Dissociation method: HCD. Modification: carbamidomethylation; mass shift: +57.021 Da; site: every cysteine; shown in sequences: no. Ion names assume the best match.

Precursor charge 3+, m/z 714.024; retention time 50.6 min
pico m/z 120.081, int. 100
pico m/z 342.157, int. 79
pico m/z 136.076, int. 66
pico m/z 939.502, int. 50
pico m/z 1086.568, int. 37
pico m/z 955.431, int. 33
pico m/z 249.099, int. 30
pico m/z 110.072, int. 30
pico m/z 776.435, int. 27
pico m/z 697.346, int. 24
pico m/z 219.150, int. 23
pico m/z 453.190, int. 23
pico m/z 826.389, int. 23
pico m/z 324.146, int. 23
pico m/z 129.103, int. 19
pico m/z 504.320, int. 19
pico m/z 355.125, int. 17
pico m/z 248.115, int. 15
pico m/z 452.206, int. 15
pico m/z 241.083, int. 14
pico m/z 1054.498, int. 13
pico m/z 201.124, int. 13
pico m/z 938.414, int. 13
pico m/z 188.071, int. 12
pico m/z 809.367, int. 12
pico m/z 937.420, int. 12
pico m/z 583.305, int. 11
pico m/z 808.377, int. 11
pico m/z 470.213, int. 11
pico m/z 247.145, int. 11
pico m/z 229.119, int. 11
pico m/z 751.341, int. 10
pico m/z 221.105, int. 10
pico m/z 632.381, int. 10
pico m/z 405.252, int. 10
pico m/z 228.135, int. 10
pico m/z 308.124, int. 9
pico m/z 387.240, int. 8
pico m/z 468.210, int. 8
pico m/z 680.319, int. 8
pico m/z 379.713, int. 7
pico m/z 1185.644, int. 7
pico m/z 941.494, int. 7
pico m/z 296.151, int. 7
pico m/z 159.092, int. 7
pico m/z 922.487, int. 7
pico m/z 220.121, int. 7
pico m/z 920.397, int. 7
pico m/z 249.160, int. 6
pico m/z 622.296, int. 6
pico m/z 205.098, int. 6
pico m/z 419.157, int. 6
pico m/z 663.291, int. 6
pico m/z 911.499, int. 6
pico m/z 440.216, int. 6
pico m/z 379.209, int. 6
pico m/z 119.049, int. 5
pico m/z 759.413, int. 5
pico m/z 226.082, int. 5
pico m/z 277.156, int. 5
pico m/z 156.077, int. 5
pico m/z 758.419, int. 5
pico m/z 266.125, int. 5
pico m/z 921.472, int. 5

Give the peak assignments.
205.098	y1 +W
342.157	y2 +H
470.213	y3 +Q
583.305	y4 +L
697.346	y5 +N
826.389	y6 +E
955.431	y7 +E
1054.498	y8 +V
405.252	b3 +KYI
504.320	b4 +V
632.381	b5 +Q
776.435	b7 +SG
939.502	b8 +Y
1086.568	b9 +F
1185.644	b10 +V
324.146	y2-H2O
452.206	y3-H2O
453.190	y3-NH3
680.319	y5-NH3
808.377	y6-H2O
809.367	y6-NH3
937.420	y7-H2O
938.414	y7-NH3
387.240	b3-H2O
758.419	b7-H2O
759.413	b7-NH3
379.713	b7-H2O++
911.499	a8
201.124	VE-CO internal
219.150	FV-CO internal
228.135	VQ internal
229.119	VE internal
247.145	FV internal
249.160	YI-CO internal
266.125	QH internal
277.156	YI internal
308.124	SGY internal
379.209	LQH internal
110.072	imm. H
120.081	imm. F
136.076	imm. Y
159.092	imm. W

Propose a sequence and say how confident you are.
KYIVQSGYFVEENLQHW 99%

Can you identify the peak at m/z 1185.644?
The peak at m/z 1185.644 is the ion b10, which here means the first 10 residues (KYIVQSGYFV), charge 1+.

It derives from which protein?
ADP-ribosylhydrolase ARH1 (ADPRH, P54922), residues 204 to 220.